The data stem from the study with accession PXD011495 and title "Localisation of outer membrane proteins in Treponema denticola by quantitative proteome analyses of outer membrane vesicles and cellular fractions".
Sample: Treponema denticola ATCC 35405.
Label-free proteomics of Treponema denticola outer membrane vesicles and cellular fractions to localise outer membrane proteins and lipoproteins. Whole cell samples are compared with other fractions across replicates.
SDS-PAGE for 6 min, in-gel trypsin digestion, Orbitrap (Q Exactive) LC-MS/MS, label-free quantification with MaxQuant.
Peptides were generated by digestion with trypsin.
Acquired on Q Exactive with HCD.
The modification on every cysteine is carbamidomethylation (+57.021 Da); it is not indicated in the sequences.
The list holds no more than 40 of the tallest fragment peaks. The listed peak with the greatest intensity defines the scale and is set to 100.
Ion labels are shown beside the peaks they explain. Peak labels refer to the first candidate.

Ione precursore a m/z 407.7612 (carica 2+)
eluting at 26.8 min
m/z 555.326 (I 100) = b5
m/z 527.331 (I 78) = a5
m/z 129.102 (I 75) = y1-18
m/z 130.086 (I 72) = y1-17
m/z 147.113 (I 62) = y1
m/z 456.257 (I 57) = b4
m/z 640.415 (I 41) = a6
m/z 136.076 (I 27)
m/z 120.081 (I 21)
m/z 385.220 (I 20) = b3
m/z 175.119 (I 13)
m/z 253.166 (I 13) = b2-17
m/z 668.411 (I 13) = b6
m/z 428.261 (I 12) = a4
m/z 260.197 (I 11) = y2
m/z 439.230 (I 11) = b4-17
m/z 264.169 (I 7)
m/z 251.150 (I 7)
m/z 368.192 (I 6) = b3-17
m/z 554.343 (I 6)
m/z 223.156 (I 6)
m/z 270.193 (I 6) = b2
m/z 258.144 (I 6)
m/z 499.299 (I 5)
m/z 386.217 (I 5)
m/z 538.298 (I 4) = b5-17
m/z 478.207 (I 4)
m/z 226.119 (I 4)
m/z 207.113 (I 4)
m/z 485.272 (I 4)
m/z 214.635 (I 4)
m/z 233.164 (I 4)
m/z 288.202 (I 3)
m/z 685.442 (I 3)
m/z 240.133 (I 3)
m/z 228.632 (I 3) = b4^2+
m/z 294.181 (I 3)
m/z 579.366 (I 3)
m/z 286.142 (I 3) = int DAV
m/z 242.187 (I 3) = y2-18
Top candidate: IRDAVIK - 0.95
Mods: none | Calculated monoisotopic mass: 813.5072 Da | Error: +0.7 ppm | Matched intensity: 80% | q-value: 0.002 | Neutral mass: 813.508 Da